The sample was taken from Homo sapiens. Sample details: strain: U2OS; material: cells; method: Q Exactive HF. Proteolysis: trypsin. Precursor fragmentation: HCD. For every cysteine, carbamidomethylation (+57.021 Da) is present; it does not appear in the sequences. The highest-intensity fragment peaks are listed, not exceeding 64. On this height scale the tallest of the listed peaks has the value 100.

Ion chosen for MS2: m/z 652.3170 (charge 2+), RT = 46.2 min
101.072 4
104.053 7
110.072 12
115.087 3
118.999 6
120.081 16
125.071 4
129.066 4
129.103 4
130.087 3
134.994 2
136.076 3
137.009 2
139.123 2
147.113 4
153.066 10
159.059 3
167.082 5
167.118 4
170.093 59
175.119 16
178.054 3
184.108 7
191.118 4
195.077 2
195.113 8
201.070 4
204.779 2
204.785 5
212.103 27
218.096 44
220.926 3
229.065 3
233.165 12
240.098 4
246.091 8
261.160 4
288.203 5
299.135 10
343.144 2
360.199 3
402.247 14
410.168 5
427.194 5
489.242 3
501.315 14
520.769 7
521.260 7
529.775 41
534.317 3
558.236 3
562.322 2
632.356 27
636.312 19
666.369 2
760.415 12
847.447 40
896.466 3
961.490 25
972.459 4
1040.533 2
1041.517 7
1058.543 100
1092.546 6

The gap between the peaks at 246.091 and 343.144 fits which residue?
Gap of 97.053 observed, consistent with residue mass 97.053 for proline (P).

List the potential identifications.
NMPNSQMVNIR
Conf.: 0.99

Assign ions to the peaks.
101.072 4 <imm(Q)>
104.053 7 <imm(M)>
110.072 12 <none>
115.087 3 <none>
118.999 6 <none>
120.081 16 <none>
125.071 4 <none>
129.066 4 <none>
129.103 4 <none>
130.087 3 <none>
134.994 2 <none>
136.076 3 <none>
137.009 2 <none>
139.123 2 <none>
147.113 4 <none>
153.066 10 <none>
159.059 3 <none>
167.082 5 <none>
167.118 4 <none>
170.093 59 <none>
175.119 16 <y1>
178.054 3 <none>
184.108 7 <internal PN-CO>
191.118 4 <none>
195.077 2 <none>
195.113 8 <none>
201.070 4 <none>
204.779 2 <none>
204.785 5 <none>
212.103 27 <internal PN>
218.096 44 <a2>
220.926 3 <none>
229.065 3 <b2-NH3>
233.165 12 <none>
240.098 4 <none>
246.091 8 <b2>
261.160 4 <none>
288.203 5 <y2>
299.135 10 <internal PNS>
343.144 2 <b3>
360.199 3 <none>
402.247 14 <y3>
410.168 5 <none>
427.194 5 <internal PNSQ>
489.242 3 <none>
501.315 14 <y4>
520.769 7 <y9-H2O(2+)>
521.260 7 <y9-NH3(2+)>
529.775 41 <y9(2+)>
534.317 3 <none>
558.236 3 <internal PNSQM>
562.322 2 <none>
632.356 27 <y5>
636.312 19 <none>
666.369 2 <none>
760.415 12 <y6>
847.447 40 <y7>
896.466 3 <none>
961.490 25 <y8>
972.459 4 <none>
1040.533 2 <y9-H2O>
1041.517 7 <y9-NH3>
1058.543 100 <y9>
1092.546 6 <none>

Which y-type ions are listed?
y1, y2, y3, y4, y5, y6, y7, y8 and y9.

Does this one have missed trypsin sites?
None.

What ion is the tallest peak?
The m/z 1058.543 peak is y9, meaning the last 9 residues (PNSQMVNIR), charge 1+.